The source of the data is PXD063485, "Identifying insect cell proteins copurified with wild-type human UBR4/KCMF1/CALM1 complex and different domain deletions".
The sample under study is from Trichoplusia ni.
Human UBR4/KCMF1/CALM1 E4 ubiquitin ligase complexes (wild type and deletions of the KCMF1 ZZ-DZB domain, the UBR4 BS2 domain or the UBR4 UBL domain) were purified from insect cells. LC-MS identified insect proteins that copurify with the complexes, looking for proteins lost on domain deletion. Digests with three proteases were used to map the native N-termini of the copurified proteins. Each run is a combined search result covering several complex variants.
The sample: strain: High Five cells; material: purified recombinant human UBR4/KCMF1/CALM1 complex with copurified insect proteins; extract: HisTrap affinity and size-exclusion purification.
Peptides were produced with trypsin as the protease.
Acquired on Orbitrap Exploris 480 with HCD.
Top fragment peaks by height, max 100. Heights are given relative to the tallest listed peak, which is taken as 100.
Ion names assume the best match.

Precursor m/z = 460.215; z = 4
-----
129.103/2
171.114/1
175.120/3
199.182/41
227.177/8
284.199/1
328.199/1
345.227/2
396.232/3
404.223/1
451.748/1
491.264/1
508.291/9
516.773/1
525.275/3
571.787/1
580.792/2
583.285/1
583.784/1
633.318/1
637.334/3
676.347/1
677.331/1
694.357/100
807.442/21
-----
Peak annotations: no ion series assigned
Top candidate: none found